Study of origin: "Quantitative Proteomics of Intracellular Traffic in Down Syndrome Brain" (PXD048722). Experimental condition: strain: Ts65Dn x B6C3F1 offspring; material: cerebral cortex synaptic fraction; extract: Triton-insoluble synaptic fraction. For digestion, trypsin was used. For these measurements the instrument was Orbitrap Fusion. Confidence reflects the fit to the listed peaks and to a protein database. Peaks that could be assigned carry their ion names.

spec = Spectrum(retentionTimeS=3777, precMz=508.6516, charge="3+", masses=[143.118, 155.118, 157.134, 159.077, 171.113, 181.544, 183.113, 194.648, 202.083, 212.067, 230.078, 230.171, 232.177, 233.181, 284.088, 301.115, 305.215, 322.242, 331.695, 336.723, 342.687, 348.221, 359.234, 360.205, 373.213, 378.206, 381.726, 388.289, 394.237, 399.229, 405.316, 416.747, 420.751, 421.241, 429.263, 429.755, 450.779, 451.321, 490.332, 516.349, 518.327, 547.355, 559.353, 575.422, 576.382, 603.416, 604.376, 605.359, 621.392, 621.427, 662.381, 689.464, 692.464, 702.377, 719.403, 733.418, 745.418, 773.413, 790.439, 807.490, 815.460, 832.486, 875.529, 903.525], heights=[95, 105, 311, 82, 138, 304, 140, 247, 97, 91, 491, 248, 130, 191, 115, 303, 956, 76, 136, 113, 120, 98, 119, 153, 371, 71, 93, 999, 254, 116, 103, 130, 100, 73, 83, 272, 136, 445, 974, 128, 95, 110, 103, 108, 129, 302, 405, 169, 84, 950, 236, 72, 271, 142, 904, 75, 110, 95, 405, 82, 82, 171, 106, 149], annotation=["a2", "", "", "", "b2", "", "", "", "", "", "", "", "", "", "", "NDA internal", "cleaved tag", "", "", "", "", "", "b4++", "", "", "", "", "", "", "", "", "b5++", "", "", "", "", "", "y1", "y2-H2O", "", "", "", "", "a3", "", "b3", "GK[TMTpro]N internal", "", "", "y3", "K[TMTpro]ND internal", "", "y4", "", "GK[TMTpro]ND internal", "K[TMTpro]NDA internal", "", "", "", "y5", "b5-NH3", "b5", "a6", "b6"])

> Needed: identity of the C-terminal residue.
K = lysine.

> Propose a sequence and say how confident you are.
IGK[TMTpro]NDAIGK[TMTpro]
Confidence in the match: 99%
Lower-ranked matches: none in contention

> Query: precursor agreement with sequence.
Using the theoretical m/z of 508.6516, one obtains an error of +0.1 ppm.

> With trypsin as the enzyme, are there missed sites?
1, C-terminal to K3.

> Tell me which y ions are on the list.
y1, y3, y4 and y5.